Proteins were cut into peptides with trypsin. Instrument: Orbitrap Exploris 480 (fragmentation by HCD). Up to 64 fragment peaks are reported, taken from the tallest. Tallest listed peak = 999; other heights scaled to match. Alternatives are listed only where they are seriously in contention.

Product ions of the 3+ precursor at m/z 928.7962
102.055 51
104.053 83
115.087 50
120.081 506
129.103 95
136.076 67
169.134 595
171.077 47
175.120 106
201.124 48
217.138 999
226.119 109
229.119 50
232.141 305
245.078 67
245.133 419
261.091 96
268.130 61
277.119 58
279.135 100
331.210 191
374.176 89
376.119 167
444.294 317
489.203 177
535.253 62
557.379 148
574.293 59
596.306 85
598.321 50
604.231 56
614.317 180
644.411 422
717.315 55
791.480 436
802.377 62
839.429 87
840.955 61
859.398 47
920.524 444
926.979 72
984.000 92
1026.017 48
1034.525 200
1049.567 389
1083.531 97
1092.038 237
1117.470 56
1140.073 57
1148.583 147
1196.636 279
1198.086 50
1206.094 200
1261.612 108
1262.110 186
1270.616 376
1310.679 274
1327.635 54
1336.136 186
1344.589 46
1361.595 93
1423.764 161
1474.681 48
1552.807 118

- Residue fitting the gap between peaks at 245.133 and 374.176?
  Measured gap 129.043 versus residue mass 129.043: a match to glutamate (E).

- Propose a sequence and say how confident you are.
  IMEDLDTNGDKELNFEEFSILVGR
Probability: 90%

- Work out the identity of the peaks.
  y1 = 175.120 | y2 = 232.141 | y3 = 331.210 | y4 = 444.294 | y5 = 557.379 | y6 = 644.411 | y7 = 791.480 | y8 = 920.524 | y9 = 1049.567 | y10 = 1196.636 | y11 = 1310.679 | y12 = 1423.764 | y13 = 1552.807 | y14 2+ = 840.955 | y16 2+ = 926.979 | y17 2+ = 984.000 | y18 2+ = 1034.525 | y19 2+ = 1092.038 | y20 2+ = 1148.583 | y21 2+ = 1206.094 | y22 2+ = 1270.616 | y23 2+ = 1336.136 | b2 = 245.133 | b3 = 374.176 | b4 = 489.203 | b6 = 717.315 | b12 = 1361.595 | b13 = 1474.681 | y18-NH3 2+ = 1026.017 | y19-NH3 2+ = 1083.531 | y20-NH3 2+ = 1140.073 | y22-H2O 2+ = 1261.612 | y22-NH3 2+ = 1262.110 | y23-NH3 2+ = 1327.635 | b15-H2O 2+ = 859.398 | a2 = 217.138 | internal SI = 201.124 | internal DL = 229.119 | internal ED = 245.078 | internal ME = 261.091 | internal FE = 277.119 | internal MED = 376.119 | imm. E = 102.055 | imm. M = 104.053 | imm. F = 120.081

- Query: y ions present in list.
  y1, y2, y3, y4, y5, y6, y7, y8, y9, y10, y11, y12, y13, y14, y16, y17, y18, y19, y20, y21, y22 and y23.

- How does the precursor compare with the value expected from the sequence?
  Compared with the calculated m/z (928.7847), the error amounts to +12.3 ppm.